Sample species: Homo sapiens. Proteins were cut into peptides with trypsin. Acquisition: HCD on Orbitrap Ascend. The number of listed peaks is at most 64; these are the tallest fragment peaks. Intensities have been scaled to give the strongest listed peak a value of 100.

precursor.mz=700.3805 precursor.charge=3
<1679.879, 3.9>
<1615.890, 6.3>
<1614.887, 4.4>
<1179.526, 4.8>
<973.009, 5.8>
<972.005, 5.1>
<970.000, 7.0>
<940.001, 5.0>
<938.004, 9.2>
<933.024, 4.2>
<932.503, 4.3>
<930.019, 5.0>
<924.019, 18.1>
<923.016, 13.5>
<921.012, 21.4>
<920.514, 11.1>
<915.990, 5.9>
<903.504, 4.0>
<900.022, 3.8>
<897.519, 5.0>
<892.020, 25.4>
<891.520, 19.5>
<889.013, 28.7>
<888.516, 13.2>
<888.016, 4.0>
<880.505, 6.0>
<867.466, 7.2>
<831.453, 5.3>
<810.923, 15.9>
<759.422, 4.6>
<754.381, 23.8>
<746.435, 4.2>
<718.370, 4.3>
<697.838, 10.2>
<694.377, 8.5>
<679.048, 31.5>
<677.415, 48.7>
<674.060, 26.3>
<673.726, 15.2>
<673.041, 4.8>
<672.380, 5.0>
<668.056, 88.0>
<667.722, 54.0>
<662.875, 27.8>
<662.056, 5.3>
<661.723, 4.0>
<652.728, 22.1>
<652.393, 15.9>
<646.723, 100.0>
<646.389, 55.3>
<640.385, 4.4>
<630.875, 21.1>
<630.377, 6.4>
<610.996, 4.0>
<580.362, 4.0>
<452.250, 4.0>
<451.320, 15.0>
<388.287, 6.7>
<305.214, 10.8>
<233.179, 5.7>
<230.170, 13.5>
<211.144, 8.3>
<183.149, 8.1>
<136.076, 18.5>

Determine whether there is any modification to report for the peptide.
Yes, it has a TMTpro tag on the N-terminus, oxidation on M1, a TMTpro tag on K5, phosphorylation on S6 and a TMTpro tag on K9.

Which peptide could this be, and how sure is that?
(+304.21)-M(+15.99)LEEK(+304.21)S(+79.97)PEK(+304.21)
Reliability: 0.99
Next best: none

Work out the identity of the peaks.
305.21 [whole tag], 451.32 [y1], 452.25 [b1], 580.36 [y2], 630.38 [b3-CH4SO], 662.88 [b6-H3PO4^2], 667.72 [precursor-H3PO4^3], 668.06 [precursor-H3PO4^3+i], 677.42 [y3], 679.05 [precursor-CH4SO^3], 694.38 [b3], 746.44 [y4-H3PO4], 759.42 [b4-CH4SO]

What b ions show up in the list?
b1 and b3.

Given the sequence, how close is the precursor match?
The calculated m/z comes out at 700.3807, for an error of -0.3 ppm.

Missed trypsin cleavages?
It contains 1, located after K5.

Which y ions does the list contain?
y1, y2 and y3.